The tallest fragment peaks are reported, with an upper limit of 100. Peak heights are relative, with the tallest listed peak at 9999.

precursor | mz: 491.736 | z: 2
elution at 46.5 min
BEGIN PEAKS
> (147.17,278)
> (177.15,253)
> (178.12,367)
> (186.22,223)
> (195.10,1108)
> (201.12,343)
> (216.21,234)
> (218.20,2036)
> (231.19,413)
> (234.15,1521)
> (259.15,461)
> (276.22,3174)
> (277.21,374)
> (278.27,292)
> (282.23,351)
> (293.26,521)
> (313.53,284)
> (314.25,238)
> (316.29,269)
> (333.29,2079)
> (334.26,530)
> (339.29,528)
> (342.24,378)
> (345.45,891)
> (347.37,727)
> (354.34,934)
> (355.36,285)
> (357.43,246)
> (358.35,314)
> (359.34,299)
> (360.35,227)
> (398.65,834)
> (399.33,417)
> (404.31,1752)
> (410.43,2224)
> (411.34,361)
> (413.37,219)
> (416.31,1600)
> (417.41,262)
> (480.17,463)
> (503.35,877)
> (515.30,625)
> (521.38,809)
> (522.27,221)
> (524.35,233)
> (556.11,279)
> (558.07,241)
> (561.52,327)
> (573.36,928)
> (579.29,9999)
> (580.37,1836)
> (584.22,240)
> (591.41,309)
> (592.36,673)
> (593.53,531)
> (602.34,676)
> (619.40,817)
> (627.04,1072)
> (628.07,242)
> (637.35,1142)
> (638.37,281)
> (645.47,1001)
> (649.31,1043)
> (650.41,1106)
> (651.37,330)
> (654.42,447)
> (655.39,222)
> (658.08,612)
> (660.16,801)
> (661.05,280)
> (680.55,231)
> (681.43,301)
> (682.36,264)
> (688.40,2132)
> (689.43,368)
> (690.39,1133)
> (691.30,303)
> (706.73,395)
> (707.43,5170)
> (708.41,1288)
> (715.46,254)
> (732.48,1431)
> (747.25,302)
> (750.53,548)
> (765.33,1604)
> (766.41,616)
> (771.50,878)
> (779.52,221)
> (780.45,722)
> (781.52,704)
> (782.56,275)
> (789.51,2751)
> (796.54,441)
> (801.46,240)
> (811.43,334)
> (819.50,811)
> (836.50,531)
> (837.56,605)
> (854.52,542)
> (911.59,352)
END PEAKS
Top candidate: AGFQVM[+15.9949]DAK (firm, 99%)
Elemental formula: C42H67N11O14S; Intensity explained: 45%; Bonds covered: 8 of 8; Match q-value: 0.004; Measured neutral mass: 981.457 Da
Peak assignments: y1 at 147.17, y2 at 218.20, b3 at 276.22, y3 at 333.29, y6-18^2+ at 345.45, y6^2+ at 354.34, b4 at 404.31, b5 at 503.35, y5 at 579.29, y5 M+1 at 580.37, b6 at 650.41, b6 M+1 at 651.37, y6-17 at 690.39, y6-17 M+1 at 691.30, y6 at 707.43, y6 M+1 at 708.41, b7 at 765.33, b7 M+1 at 766.41, b8-17 at 819.50, y7 at 854.52, y8 at 911.59

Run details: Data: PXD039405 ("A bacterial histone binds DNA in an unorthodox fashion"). Experimental condition: organism: Bdellovibrio bacteriovorus; material: cells; extract: sucrose gradient top fraction (soluble cytosolic proteins); method: LTQ Orbitrap Velos, CID, 120 min stepped gradient. Digestion enzyme: trypsin. The peptide ions were fragmented by CID. The fragment scans are low resolution (about ±0.5 m/z).